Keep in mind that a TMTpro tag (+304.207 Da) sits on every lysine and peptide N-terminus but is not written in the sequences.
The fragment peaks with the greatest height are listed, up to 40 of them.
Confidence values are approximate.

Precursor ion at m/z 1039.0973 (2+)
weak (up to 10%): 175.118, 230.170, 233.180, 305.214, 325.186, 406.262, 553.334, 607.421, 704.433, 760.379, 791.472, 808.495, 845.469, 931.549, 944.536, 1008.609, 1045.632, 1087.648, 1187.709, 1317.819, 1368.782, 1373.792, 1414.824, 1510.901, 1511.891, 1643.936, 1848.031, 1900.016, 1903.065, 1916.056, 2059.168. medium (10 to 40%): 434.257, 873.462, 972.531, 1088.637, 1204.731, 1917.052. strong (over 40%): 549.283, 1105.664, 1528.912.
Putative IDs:
1. EDPNLVPSISNKR: 0.99
Modifications: only the fixed ones
Chemical formula: C78[13C]14H155N21[15N]4O28
Monoisotopic mass: 2076.1824 Da
Backbone bonds with an ion: 9 of 12
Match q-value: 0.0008
Precursor neutral mass: 2076.180 Da
Identified fragments:
175.118  y_1
607.421  y_2
808.495  y_4
1008.609  y_6
1105.664  y_7
553.334  y_7++
1204.731  y_8
1317.819  y_9
1528.912  y_11
1643.936  y_12
434.257  b_1
549.283  b_2
760.379  b_4
873.462  b_5
972.531  b_6
1903.065  b_12
704.433  y_3-NH3
791.472  y_4-NH3
1087.648  y_7-H2O
1088.637  y_7-NH3
1187.709  y_8-NH3
1414.824  y_10-NH3
1510.901  y_11-H2O
1511.891  y_11-NH3
406.262  a_1
845.469  a_5
944.536  a_6
325.186  int. PNL
931.549  int. PSISNK
305.214  intact tag

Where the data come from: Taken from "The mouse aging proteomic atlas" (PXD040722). Sample species: Mus musculus. Sample details: strain: C57BL/6J; genotype: wild type; mixed in run: ages 6, 15, 24 and 30 months. The protease used was trypsin. Spectra from Orbitrap Fusion Lumos.